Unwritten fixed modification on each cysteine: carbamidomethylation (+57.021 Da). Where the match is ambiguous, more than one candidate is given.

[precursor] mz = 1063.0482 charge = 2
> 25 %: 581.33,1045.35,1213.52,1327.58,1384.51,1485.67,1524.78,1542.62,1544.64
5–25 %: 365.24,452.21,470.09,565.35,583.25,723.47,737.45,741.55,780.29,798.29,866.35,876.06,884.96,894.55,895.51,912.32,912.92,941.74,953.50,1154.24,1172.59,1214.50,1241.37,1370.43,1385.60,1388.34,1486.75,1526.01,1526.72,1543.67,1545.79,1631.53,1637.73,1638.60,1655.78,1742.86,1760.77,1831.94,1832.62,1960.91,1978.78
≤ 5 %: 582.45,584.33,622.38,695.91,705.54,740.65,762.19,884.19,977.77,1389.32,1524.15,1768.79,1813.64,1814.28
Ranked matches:
1. TAALLIGTGNPYSEGVSEAFK (confident)
PTMs: none
Molecular formula: C95H149N23O32
Explained intensity: 84%
Bonds covered: 16 of 20
Measured neutral mass: 2124.082 Da
Fragment matches: 365.24 is y3+, 581.33 is y5+, 737.45 is y7+, 866.35 is y8+, 953.50 is y9+, 1213.52 is y11+, 1327.58 is y12+, 1384.51 is y13+, 1485.67 is y14+, 1542.62 is y15+, 1655.78 is y16+, 1768.79 is y17+, 884.96 is y17++, 941.74 is y18++, 470.09 is b5+, 583.25 is b6+, 741.55 is b8+, 798.29 is b9+, 912.32 is b10+, 1172.59 is b12+, 1544.64 is b16+, 1631.53 is b17+, 1760.77 is b18+, 1831.94 is b19+, 1978.78 is b20+, 1524.78 is y15-H2O+, 1637.73 is y16-H2O+, 876.06 is y17-H2O++, 452.21 is b5-H2O+, 565.35 is b6-H2O+, 622.38 is b7-H2O+, 723.47 is b8-H2O+, 780.29 is b9-H2O+, 894.55 is b10-H2O+, 1526.72 is b16-H2O+, 1742.86 is b18-H2O+, 1813.64 is b19-H2O+, 1960.91 is b20-H2O+, 582.45 is y5+ iso1, 584.33 is b6+ iso1, 1214.50 is y11+ iso1, 1385.60 is y13+ iso1, 1486.75 is y14+ iso1, 1543.67 is y15+ iso1, 1545.79 is b16+ iso1, 1638.60 is y16-H2O+ iso1

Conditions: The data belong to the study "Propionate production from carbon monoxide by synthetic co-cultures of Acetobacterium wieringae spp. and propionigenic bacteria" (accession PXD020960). The study's record names Acetobacterium wieringae and Anaerotignum neopropionicum DSM 3847. The sample: strain: Acetobacterium wieringae strain JM + Anaerotignum neopropionicum DSM 3847; material: cell pellet; treatment: carbon monoxide with 20 mM acetate; medium: basal medium with 1 mM formate, 0.1 g/L yeast extract, 20 mM acetate, CO/N2/CO2 (50:30:20) headspace; time: day 4; extract: SDS lysate, in-gel trypsin digest; fraction: gel slice 2. The digesting enzyme was trypsin. Mass spectrometer LTQ Orbitrap, fragmentation CID. Fragment masses are of low resolution, good to about 0.5 m/z.